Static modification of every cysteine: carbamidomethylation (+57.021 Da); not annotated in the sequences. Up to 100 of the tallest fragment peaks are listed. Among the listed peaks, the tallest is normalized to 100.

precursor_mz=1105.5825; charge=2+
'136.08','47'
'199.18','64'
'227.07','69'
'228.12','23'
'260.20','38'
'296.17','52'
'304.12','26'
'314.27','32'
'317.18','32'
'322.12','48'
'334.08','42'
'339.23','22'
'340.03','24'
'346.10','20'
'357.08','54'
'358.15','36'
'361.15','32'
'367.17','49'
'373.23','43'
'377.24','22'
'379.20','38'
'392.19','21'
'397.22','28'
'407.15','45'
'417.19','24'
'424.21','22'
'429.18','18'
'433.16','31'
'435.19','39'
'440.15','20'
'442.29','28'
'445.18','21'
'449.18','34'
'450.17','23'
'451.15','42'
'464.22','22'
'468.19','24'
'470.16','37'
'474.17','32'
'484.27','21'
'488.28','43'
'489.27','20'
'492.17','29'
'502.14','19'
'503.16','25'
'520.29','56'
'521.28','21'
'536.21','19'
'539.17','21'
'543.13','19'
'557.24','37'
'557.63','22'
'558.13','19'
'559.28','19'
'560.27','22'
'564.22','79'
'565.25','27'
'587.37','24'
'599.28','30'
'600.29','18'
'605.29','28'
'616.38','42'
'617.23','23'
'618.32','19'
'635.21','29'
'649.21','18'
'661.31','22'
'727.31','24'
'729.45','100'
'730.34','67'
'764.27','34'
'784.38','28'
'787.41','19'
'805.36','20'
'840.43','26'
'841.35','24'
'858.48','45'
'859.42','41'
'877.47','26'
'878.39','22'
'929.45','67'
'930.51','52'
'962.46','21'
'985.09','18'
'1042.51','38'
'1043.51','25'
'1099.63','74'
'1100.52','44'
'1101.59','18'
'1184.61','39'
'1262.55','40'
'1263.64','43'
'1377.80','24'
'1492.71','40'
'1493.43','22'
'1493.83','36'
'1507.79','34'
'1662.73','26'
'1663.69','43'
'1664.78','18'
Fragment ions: {"Y immonium": 136.08, "a2": 199.18, "b2": 227.07, "y2": 260.20, "b3-H2O": 296.17, "b3": 314.27, "b4-H2O": 367.17, "y3": 373.23, "y4": 488.28, "a5": 520.29, "b6-H2O": 587.37, "b6": 605.29, "y5": 616.38, "y6": 729.45, "a8": 805.36, "y7-H2O": 840.43, "y7": 858.48, "y8": 929.45, "y9": 1042.51, "y9 M+1": 1043.51, "y10": 1099.63, "y10 M+1": 1100.52, "y11": 1262.55, "b12-H2O": 1263.64, "y12": 1377.80, "y13": 1492.71, "y15": 1662.73}
Hits:
1. LLSAYGIDDYGLAELQDILK: 99%
Mods: none; Formula: C101H160N22O33; Precursor mass error: -0.6 ppm; Matched intensity: 36%; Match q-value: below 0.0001; Taxon: Trichodesmium erythraeum

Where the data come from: This one is from Trichodesmium erythraeum IMS101. Sample details: strain: IMS101. Peptides were generated by digestion with trypsin. MS instrument: Orbitrap Fusion. MS2 resolution: low (0.5 m/z tolerance).